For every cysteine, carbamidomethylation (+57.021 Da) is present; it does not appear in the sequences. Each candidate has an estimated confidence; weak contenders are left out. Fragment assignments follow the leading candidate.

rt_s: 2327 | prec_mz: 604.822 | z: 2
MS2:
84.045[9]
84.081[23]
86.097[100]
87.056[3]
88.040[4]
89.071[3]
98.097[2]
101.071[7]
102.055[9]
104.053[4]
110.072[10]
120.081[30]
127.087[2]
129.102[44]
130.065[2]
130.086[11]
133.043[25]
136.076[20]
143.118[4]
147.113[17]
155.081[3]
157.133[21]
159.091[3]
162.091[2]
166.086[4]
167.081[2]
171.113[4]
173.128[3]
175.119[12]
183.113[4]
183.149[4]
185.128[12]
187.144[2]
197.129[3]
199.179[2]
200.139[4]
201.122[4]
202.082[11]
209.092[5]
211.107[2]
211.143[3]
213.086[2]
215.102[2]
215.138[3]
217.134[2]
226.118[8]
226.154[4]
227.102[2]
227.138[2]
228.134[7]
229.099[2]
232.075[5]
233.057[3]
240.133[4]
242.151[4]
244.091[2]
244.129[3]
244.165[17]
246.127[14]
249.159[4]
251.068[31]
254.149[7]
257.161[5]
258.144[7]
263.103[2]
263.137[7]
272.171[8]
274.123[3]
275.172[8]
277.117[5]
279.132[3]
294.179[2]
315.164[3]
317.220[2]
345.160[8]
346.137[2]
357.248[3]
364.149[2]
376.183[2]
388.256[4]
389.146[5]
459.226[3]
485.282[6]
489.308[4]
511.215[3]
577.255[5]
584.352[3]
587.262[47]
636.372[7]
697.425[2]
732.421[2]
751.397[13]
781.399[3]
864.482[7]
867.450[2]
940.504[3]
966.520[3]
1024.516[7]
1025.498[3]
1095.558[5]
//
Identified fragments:
* 147.113 = y1
* 275.172 = y2
* 388.256 = y3
* 489.308 = y4
* 636.372 = y5
* 751.397 = y6
* 864.482 = y7
* 1024.516 = y8
* 1095.558 = y9
* 185.128 = b2
* 345.160 = b3
* 129.102 = y1-H2O
* 130.086 = y1-NH3
* 257.161 = y2-H2O
* 258.144 = y2-NH3
* 157.133 = a2
* 364.149 = int. DFT
* 84.045 = Q-NH3 immonium
* 84.081 = K-NH3 immonium
* 86.097 = L/I immonium
* 88.040 = D immonium
* 101.071 = Q immonium
* 120.081 = F immonium
* 133.043 = C(cam) immonium
Leading candidate: IACLDFTLQK - 0.99
Modifications: only the fixed ones
Formula: C54H89N13O16S
Calculated mass: 1207.6271 Da
Intensity explained: 49%
Precursor neutral mass: 1207.629 Da

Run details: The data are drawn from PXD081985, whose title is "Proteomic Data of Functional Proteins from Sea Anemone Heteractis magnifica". Conditions of this sample: organism: Heteractis magnifica; material: tentacle tissue. The digestion used trypsin. Run on Q Exactive, fragmented with HCD.